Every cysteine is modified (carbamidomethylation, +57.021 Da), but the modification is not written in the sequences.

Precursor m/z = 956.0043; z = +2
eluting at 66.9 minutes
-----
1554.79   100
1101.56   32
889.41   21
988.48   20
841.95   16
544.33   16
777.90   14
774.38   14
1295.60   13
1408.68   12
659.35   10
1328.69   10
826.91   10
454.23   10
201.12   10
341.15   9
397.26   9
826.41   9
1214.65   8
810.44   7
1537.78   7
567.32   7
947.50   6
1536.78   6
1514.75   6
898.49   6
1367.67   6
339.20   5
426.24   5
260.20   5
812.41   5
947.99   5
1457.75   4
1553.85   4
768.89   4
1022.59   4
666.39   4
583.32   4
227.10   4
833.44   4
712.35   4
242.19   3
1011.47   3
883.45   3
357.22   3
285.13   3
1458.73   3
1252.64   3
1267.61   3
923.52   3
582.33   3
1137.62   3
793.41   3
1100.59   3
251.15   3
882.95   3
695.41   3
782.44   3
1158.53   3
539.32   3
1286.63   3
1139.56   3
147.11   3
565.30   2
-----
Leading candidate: DLKPENILLDDYGHIR (0.99)
Mass error: +2.2 ppm
Observed mass: 1909.994 Da
Order not shown by the fragments: L9-H14, I15-R16
Peak assignments:
-----
1554.79   100 y13
1101.56   32 y9
889.41   21 unknown
988.48   20 y8
841.95   16 y14(2+)
544.33   16 unknown
777.90   14 y13(2+)
774.38   14 unknown
1295.60   13 unknown
1408.68   12 unknown
659.35   10 unknown
1328.69   10 y11
826.91   10 unknown
454.23   10 internal PENI
201.12   10 a2
341.15   9 internal PEN
397.26   9 unknown
826.41   9 unknown
1214.65   8 y10
810.44   7 b7
1537.78   7 y13-NH3
567.32   7 b10-H2O(2+)
947.50   6 precursor-NH3(2+)
1536.78   6 y13-H2O
1514.75   6 unknown
898.49   6 y15(2+)
1367.67   6 unknown
339.20   5 b3-H2O
426.24   5 unknown
260.20   5 unknown
812.41   5 b14(2+)
947.99   5 unknown
1457.75   4 y12
1553.85   4 unknown
768.89   4 y13-H2O(2+)
1022.59   4 unknown
666.39   4 unknown
583.32   4 b5
227.10   4 internal PE
833.44   4 y14-NH3(2+)
712.35   4 unknown
242.19   3 internal LK
1011.47   3 unknown
883.45   3 unknown
357.22   3 b3
285.13   3 unknown
1458.73   3 unknown
1252.64   3 unknown
1267.61   3 unknown
923.52   3 b8
582.33   3 unknown
1137.62   3 unknown
793.41   3 b7-NH3
1100.59   3 unknown
251.15   3 internal HI
882.95   3 unknown
695.41   3 unknown
782.44   3 a7
1158.53   3 unknown
539.32   3 unknown
1286.63   3 unknown
1139.56   3 unknown
147.11   3 unknown
565.30   2 b5-H2O
-----

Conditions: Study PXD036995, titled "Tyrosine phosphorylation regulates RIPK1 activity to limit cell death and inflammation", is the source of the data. The sample was sourced from Homo sapiens. The sample: strain: HEK293T; material: cells; genotype: overexpression of Flag-tagged human RIPK1; treatment: anti-Flag pull-down of Flag-RIPK1; extract: anti-Flag immunoprecipitate, in-gel tryptic digest. Proteolytic enzyme: trypsin. Recorded with HCD fragmentation (instrument: Orbitrap Fusion).